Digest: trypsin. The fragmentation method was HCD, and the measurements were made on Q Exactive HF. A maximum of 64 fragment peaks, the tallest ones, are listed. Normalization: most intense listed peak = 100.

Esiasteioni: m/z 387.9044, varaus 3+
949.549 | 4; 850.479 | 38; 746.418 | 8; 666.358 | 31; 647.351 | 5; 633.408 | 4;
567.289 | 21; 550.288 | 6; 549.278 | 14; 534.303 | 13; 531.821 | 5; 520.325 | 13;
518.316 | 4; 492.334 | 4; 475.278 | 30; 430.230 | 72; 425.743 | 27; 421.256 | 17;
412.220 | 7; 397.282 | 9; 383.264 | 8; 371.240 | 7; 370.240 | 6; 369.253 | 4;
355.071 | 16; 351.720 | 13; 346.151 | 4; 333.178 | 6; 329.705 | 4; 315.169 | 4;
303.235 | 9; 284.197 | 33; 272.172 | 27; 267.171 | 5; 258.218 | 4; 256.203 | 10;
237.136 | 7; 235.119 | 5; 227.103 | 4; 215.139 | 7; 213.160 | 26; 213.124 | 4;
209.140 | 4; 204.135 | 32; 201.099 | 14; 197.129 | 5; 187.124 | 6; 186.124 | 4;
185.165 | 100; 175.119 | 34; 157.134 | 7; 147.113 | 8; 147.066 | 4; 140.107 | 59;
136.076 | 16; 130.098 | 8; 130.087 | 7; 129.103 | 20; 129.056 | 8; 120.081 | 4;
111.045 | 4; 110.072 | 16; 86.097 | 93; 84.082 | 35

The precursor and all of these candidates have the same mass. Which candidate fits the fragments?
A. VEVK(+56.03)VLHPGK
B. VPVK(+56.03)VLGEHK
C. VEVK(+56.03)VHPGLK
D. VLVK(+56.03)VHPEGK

D fits best. Match counts for b and y ions: 3 for A, 3 for B, 2 for C and 12 for D.

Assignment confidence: strong, 90%
Marked peaks: 84.08 -> imm K-NH3, 86.10 -> imm L/I, 110.07 -> imm H, 129.10 -> y1-H2O, 130.09 -> y1-NH3, 147.11 -> y1, 185.17 -> a2, 186.12 -> y2-H2O, 204.14 -> y2, 209.14 -> internal-VH-CO, 213.16 -> b2, 227.10 -> internal-PE, 235.12 -> internal-HP, 237.14 -> internal-VH, 256.20 -> internal-VK(+56.03)-CO, 284.20 -> internal-VK(+56.03), 315.17 -> y3-H2O, 333.18 -> y3, 383.26 -> internal-VK(+56.03)V, 397.28 -> internal-LVK(+56.03), 412.22 -> y4-H2O, 421.26 -> internal-K(+56.03)VH, 425.74 -> y7++, 430.23 -> y4, 475.28 -> y8++, 520.33 -> internal-VK(+56.03)VH, 531.82 -> y9++, 549.28 -> y5-H2O, 567.29 -> y5, 666.36 -> y6, 850.48 -> y7, 949.55 -> y8